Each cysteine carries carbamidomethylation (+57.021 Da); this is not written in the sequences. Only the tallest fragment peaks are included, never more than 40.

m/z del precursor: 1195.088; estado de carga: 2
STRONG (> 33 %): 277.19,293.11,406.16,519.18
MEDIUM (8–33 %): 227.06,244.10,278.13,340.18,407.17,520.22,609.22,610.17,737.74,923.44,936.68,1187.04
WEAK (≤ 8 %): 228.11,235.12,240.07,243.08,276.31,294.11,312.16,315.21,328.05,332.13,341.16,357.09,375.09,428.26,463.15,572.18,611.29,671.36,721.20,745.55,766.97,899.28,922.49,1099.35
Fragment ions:
  375.09 y3
  609.22 y5
  922.49 y8
  277.19 b2
  406.16 b3
  519.18 b4
  745.55 b6
  244.10 y2-H2O
  357.09 y3-H2O
  721.20 y6-NH3
  1187.04 parent-NH3²⁺
  407.17 b3+i
  520.22 b4+i
Top candidate: (ac)-AYELPELPYAYDALEPHIDK - 90%
Calculated mass: 2388.1525 Da; Share of listed intensity explained: 52%; Protein match: Superoxide dismutase [Mn] (sodA, P54375); Protein positions: 2-21; Neutral mass: 2388.161 Da

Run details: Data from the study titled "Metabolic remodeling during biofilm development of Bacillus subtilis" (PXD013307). This sample is of Bacillus subtilis subsp. subtilis NCIB 3610 = ATCC 6051 = DSM 10 origin. Enzymatic digestion was performed using trypsin. The spectra were recorded with HCD fragmentation. The fragment scans are low resolution (about ±0.5 m/z).